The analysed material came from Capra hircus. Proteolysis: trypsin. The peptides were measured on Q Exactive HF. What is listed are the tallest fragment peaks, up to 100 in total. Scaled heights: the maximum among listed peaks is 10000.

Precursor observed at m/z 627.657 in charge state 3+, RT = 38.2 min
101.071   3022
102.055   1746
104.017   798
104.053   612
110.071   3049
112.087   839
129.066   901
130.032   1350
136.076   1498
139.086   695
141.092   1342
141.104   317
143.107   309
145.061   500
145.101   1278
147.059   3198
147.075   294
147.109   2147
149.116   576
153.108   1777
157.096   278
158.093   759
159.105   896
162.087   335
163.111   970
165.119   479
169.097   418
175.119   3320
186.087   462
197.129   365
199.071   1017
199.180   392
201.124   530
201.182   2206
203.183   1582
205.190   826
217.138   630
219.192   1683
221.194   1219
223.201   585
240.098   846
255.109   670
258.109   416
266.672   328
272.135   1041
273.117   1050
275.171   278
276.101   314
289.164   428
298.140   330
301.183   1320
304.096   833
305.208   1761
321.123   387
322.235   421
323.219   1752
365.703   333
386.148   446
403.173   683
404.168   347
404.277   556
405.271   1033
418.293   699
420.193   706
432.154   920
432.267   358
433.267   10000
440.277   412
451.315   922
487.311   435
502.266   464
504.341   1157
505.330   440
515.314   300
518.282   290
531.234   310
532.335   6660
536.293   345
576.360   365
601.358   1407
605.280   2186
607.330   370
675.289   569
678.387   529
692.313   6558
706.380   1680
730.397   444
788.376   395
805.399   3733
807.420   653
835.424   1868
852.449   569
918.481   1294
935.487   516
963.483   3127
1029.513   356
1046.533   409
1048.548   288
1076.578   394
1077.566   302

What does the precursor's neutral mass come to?
It is 1879.949 Da, since (m/z − 1.00728) × 3 gives that value.

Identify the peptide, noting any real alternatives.
[+304.2054]-QVC[+71.0371]EQLISGQMNR (0.90)

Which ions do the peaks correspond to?
433.267,b1
532.335,b2
692.313,y6
805.399,y7
175.119,y1
963.483,b5
101.071,Q immonium
605.280,y5
835.424,b4
102.055,E immonium
706.380,b3
918.481,y8
504.341,a2
273.117,int(SGQ)
272.135,y2-NH3
405.271,a1
432.154,int(C[+71.0371]EQ)
240.098,int(EQ-H2O)
112.087,R-NH3 immonium
304.096,int(C[+71.0371]E)
158.093,y1-NH3
403.173,y3-NH3
255.109,int(SGQ-H2O)
104.053,M immonium
675.289,y6-NH3
201.124,int(IS)
678.387,a3
935.487,a5
145.061,int(SG)
186.087,int(GQ)
289.164,y2
258.109,int(EQ)
1046.533,y9
788.376,y7-NH3
1076.578,b6
1029.513,y9-NH3
276.101,int(C[+71.0371]E-CO)
531.234,y4-NH3
515.314,b2-NH3

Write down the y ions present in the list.
y1, y2, y5, y6, y7, y8 and y9.

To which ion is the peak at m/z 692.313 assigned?
The ion y6 accounts for m/z 692.313: the last 6 residues (SGQMNR), charge 1+.

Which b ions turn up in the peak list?
b1, b2, b3, b4, b5 and b6.